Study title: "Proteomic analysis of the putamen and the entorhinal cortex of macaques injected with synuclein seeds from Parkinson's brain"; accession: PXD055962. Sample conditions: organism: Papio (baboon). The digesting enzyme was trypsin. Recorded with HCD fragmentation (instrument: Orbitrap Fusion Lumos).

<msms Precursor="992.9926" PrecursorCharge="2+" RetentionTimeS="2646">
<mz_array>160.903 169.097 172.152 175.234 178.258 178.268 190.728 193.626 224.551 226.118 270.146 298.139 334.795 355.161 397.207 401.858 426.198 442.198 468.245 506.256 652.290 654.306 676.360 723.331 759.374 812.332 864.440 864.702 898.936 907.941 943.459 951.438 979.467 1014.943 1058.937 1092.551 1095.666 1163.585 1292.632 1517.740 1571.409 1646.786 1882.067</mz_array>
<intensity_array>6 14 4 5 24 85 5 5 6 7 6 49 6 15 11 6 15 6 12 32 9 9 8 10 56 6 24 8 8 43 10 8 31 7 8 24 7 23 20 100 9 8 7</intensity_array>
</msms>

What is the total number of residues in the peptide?
21 residues long.

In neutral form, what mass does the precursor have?
Using (m/z − 1.00728) × 2, the mass is 1983.971 Da.

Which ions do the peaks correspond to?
{"y6": 506.256, "y8 +AV": 676.360, "y10 +ST": 864.440, "y11 +D": 979.467, "y12 +L": 1092.551, "y13 +A": 1163.585, "y14 +E": 1292.632, "y16 +PQ": 1517.740, "y16++": 759.374, "y17 +E": 1646.786, "y19++ +PA": 907.941, "y20++ +A": 943.459, "b5": 468.245, "y19-H2O++": 898.936, "internal AP": 169.097, "internal PQ": 226.118, "internal PAE": 298.139, "internal EPQ": 355.161, "internal AEPQ": 426.198, "internal PAEPQE": 652.290, "internal PQEALD": 654.306}

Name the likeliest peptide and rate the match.
VAPAEPQEALDSTAVGGSASK
Confidence in the match: confident, 99%

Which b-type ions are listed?
b5.

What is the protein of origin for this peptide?
Triokinase/FMN cyclase (TKFC, A0A096MPA6, Papio anubis), residues 352 to 372.